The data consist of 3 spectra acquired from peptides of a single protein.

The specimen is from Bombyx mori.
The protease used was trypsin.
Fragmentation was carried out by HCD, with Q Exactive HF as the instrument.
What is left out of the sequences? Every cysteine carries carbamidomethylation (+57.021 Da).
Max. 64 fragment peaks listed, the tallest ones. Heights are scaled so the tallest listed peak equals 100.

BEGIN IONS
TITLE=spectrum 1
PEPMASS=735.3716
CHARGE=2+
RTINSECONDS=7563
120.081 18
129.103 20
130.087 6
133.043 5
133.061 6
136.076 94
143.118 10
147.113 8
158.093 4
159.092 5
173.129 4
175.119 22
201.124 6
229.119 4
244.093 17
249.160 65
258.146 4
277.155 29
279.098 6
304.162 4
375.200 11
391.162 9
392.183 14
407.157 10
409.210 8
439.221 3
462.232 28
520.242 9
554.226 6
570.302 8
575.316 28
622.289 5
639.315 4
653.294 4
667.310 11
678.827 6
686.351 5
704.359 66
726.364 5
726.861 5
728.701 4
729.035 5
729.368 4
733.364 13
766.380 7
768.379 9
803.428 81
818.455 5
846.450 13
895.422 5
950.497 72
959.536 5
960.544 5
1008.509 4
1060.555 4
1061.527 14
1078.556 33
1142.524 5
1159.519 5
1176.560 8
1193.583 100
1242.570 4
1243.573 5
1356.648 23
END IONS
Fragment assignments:
mz,ion
120.08,F immonium
136.08,Y immonium
158.09,y1-NH3
173.13,internal LS-CO
175.12,y1
201.12,internal LS
229.12,internal VE
244.09,internal DQ
249.16,a2
277.16,b2
279.10,internal YD
304.16,y2
375.20,y3
391.16,internal DQF
392.18,b3
407.16,internal YDQ
462.23,y4
520.24,b4
554.23,internal YDQF
575.32,y5
639.32,a5
667.31,b5
678.83,y11^2
686.35,y6-H2O
704.36,y6
726.36,p-H2O^2
726.86,p-NH3^2
766.38,b6
803.43,y7
895.42,b7
950.50,y8
1008.51,b8
1061.53,y9-NH3
1078.56,y9
1176.56,y10-NH3
1193.58,y10
1356.65,y11
Proposed peptide: IYDQFVELSAER
Confidence: 99%

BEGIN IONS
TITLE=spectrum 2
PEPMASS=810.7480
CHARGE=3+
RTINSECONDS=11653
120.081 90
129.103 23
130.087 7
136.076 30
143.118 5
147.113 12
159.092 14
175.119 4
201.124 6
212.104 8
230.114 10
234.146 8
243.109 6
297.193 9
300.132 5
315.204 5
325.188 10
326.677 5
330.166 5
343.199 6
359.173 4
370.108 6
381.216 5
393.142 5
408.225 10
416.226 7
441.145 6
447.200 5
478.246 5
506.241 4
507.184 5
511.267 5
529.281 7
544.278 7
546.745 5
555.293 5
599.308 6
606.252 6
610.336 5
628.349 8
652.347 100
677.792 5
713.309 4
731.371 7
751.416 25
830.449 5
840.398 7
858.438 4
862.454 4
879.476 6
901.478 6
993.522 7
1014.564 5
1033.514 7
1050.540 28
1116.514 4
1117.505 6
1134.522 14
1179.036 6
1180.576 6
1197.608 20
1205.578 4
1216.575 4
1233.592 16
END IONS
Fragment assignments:
mz,ion
120.08,F immonium
129.10,y1-H2O
130.09,y1-NH3
136.08,Y immonium
147.11,y1
159.09,W immonium
212.10,b3-H2O
230.11,b3
243.11,internal NQ
300.13,internal GNQ
315.20,a4
325.19,b4-H2O
326.68,y6^2
343.20,b4
359.17,internal PFGG
393.14,internal NDY
408.23,y4
447.20,internal FGNQ
506.24,internal PFGGF
507.18,internal NDYN
511.27,b5-H2O
529.28,b5
555.29,y5
599.31,y11^2
610.34,b6-H2O
628.35,b6
652.35,y6
751.42,y7
840.40,b8-NH3
862.45,y8-NH3
879.48,y8
993.52,y9
1033.51,y10-NH3
1050.54,y10
1116.51,b10-H2O
1117.51,b10-NH3
1134.52,b10
1180.58,y11-NH3
1197.61,y11
1216.58,b11-NH3
1233.59,b11
Proposed peptide: AGTIWVNDYNVFGNQVPFGGFK
Confidence: 99%

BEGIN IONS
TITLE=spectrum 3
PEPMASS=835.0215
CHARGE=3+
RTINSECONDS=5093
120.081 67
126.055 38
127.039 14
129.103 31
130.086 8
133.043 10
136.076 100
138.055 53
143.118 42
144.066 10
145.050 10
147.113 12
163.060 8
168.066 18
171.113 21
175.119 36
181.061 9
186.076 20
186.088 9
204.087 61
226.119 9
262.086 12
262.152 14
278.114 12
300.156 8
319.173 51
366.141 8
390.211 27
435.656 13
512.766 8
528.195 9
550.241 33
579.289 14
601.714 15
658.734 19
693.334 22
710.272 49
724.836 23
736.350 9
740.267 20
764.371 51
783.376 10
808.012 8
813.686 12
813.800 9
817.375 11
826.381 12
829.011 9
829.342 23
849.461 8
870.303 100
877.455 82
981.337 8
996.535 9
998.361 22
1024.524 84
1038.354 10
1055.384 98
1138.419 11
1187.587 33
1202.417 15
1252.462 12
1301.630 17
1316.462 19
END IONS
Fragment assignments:
mz,ion
120.08,F immonium
133.04,C(cam) immonium
136.08,Y immonium
143.12,a2
171.11,b2
175.12,y1
186.09,internal NA
262.09,internal NM(ox)
262.15,y2
278.11,internal YN
300.16,b3
319.17,y3
390.21,y4
435.66,y7^2
512.77,b10^2
528.20,y9^2
550.24,y5
579.29,b6
601.71,y10^2
658.73,y11^2
693.33,b7
710.27,y6
724.84,b13^2
740.27,y12^2
764.37,b8
813.69,p-CH4SO^3
813.80,y13^2
817.38,b15^2
829.01,p-H2O^3
829.34,p-NH3^3
849.46,a9
870.30,y7
877.46,b9
981.34,y8-NH3
998.36,y8
1024.52,b10
1038.35,y9-NH3
1055.38,y9
1138.42,y10-CH4SO
1187.59,b11
1202.42,y10
1252.46,y11-CH4SO
1301.63,b12
1316.46,y11
Proposed peptide: AVEAAHNALFYNM(ox)GQCCCAGSR
Confidence: 99%

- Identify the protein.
  Mitochondrial aldehyde dehydrogenase (733015, Q1HPM7).

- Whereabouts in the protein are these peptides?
  AVEAAHNALFYNMGQCCCAGSR (299-320), IYDQFVELSAER (327-338), AGTIWVNDYNVFGNQVPFGGFK (461-482).

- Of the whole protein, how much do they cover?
  56 out of 513 residues (11%).